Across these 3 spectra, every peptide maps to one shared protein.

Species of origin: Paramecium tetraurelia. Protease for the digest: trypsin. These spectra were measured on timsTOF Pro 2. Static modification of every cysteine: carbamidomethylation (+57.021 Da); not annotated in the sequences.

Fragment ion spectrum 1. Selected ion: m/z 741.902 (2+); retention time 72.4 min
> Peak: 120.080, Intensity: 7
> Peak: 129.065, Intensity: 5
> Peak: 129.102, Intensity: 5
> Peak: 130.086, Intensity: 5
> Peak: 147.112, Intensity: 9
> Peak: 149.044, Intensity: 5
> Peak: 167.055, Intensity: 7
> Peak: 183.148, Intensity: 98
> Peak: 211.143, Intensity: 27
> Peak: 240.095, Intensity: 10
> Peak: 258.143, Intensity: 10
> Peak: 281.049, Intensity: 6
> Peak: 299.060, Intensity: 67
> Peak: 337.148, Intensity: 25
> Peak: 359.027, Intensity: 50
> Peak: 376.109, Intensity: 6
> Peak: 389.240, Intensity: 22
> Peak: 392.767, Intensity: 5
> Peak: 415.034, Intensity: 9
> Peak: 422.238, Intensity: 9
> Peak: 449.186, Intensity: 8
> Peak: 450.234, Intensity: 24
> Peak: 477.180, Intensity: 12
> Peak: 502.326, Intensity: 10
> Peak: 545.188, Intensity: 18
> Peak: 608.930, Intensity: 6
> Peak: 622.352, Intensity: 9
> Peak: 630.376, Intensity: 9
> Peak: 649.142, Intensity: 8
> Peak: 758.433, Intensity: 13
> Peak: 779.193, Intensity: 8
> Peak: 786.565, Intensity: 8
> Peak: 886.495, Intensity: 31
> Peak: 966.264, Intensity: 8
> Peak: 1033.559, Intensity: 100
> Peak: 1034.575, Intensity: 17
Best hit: [Gln->pyro-Glu]-QQPIFQQQILEK (secure)
Fragment assignments:
m/z 147.112: y1
m/z 389.240: y3
m/z 502.326: y4
m/z 630.376: y5
m/z 758.433: y6
m/z 886.495: y7
m/z 1033.559: y8
m/z 622.352: y10++
m/z 240.095: b2
m/z 337.148: b3
m/z 450.234: b4
m/z 129.102: y1-H2O
m/z 130.086: y1-NH3
m/z 258.143: y2-H2O
m/z 422.238: a4
m/z 183.148: int. PI-CO
m/z 211.143: int. PI
m/z 120.080: immonium F

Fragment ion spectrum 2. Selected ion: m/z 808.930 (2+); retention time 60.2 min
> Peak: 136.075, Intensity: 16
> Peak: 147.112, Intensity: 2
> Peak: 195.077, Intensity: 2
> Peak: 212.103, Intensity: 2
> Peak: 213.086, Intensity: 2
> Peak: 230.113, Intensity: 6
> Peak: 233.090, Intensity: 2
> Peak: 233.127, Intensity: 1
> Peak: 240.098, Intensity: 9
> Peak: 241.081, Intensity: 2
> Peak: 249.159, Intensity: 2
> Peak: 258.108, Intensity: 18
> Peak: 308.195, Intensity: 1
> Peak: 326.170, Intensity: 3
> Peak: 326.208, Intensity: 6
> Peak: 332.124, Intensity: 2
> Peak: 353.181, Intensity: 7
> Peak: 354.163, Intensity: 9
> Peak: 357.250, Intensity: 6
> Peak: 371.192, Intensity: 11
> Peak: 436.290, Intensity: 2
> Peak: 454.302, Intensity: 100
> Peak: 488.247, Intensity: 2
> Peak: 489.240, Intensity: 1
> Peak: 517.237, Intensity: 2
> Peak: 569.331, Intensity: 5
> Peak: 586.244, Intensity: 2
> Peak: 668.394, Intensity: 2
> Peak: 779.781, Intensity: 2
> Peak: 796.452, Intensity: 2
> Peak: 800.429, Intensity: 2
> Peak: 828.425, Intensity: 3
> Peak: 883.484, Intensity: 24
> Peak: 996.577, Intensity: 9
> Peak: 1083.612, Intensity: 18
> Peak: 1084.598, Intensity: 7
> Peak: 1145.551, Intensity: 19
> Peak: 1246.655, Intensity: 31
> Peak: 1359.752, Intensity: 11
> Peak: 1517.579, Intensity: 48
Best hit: QEIYSLSQVDPPIK (secure)
Fragment assignments:
m/z 147.112: y1
m/z 357.250: y3
m/z 454.302: y4
m/z 569.331: y5
m/z 668.394: y6
m/z 796.452: y7
m/z 883.484: y8
m/z 996.577: y9
m/z 1083.612: y10
m/z 1246.655: y11
m/z 1359.752: y12
m/z 258.108: b2
m/z 371.192: b3
m/z 436.290: y4-H2O
m/z 240.098: b2-H2O
m/z 241.081: b2-NH3
m/z 353.181: b3-H2O
m/z 354.163: b3-NH3
m/z 517.237: b4-NH3
m/z 1145.551: b10-H2O
m/z 230.113: a2
m/z 800.429: p-NH3++
m/z 213.086: int. DP
m/z 308.195: int. PPI
m/z 136.075: immonium Y

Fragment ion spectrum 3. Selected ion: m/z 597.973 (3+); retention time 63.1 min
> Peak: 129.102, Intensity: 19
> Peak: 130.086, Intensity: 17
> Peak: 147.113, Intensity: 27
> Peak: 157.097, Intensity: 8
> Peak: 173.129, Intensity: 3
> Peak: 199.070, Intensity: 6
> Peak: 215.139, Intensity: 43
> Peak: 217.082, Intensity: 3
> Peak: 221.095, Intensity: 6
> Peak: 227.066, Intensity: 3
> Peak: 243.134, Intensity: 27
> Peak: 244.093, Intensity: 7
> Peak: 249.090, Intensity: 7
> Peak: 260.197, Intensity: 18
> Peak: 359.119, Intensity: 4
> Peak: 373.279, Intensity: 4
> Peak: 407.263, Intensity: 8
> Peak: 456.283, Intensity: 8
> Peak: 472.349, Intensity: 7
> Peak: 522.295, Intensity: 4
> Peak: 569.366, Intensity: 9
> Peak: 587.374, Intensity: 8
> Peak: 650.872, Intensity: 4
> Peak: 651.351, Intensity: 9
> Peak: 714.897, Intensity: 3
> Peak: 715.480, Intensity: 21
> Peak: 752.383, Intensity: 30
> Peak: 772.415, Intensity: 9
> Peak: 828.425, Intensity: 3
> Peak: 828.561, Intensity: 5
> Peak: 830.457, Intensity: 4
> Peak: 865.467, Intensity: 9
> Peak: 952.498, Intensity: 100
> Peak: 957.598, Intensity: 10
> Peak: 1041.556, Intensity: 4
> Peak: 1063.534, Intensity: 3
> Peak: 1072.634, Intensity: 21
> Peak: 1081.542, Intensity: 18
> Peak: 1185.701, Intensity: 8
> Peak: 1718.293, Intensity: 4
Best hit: M[Oxidation]TDQDLDEIKDVLIK (secure)
Fragment assignments:
m/z 147.113: y1
m/z 260.197: y2
m/z 373.279: y3
m/z 472.349: y4
m/z 587.374: y5
m/z 715.480: y6
m/z 828.561: y7
m/z 957.598: y8
m/z 1072.634: y9
m/z 1185.701: y10
m/z 650.872: y11++
m/z 714.897: y12++
m/z 772.415: y13++
m/z 249.090: b2
m/z 129.102: y1-H2O
m/z 130.086: y1-NH3
m/z 569.366: y5-H2O
m/z 221.095: a2
m/z 359.119: int. DQD
m/z 456.283: int. IKDV
Likely interfering peptide: LESLTEDFLK [z=2] - b2 243.134, y3 407.263, y4 522.295, y6 752.383, y7 865.467, y8 952.498, y9 1081.542

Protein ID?
PiggyBac transposable element-derived protein domain-containing protein (GSPATT00016299001, A0DEK6).

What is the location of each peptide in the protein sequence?
MTDQDLDEIKDVLIK (98-112), QQPIFQQQILEK (379-390), QEIYSLSQVDPPIK (1015-1028).

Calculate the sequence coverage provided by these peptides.
41 of the 1084 residues, or 4%.